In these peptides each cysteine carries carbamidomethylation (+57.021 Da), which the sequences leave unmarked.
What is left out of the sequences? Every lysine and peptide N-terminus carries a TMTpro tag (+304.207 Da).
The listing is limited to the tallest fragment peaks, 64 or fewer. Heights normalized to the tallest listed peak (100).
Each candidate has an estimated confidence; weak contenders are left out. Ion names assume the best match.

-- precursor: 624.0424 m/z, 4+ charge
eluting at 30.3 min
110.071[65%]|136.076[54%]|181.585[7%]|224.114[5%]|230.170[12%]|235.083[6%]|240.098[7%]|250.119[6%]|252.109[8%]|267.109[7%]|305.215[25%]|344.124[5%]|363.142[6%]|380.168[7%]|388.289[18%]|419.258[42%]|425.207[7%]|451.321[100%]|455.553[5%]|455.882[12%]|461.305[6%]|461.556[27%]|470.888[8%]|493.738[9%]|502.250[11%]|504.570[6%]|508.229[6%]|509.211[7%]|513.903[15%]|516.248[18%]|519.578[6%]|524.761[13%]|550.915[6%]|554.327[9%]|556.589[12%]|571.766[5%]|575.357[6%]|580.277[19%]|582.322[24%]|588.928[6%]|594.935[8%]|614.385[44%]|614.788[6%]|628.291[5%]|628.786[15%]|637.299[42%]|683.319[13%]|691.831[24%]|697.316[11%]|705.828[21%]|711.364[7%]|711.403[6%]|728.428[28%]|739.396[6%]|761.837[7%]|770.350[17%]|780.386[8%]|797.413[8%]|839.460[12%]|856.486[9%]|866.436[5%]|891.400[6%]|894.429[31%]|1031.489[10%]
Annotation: y1+ +K (451.321); y2+ +Y (614.385); y3+ +N (728.428); y4+ +Q (856.486); y11+++ (594.935); b1+ +N (419.258); b2+ +Y (582.322); b3+ +E (711.364); y3-NH3+ (711.403); y4-NH3+ (839.460); b4-H3PO4+ (780.386); b5-H3PO4+ (894.429); b6-H3PO4+ (1031.489); b6-H3PO4++ (516.248); b7-H3PO4++ (580.277); b8-H3PO4++ (637.299); b9-H3PO4++ (705.828); b10-H3PO4++ (770.350); b12-H3PO4++ (891.400); a2+ (554.327); internal NH-CO (224.114); internal NH (252.109); internal HE (267.109); internal NHQ (380.168); internal QNHE (509.211); imm(H) (110.071); imm(Y) (136.076); tag ion (305.215)
Assignment: NYES[Phospho]NHQNHEQNYK (0.99)
Modifications: phosphorylation on S4; Elemental formula: C91[13C]14H156N27[15N]4O37P; Theoretical neutral mass: 2492.1367 Da; Precursor mass error: +1.5 ppm; Share of listed intensity explained: 65%; Backbone bonds with an ion: 7 of 13; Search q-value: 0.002; Source protein: Copper-transporting ATPase (PF3D7_0904900, Q8I3A0); Taxon: Plasmodium falciparum

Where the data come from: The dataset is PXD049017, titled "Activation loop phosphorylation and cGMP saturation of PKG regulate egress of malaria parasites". The material is from Plasmodium falciparum 3D7. Protease for the digest: trypsin. Instrument: Orbitrap Eclipse, HCD.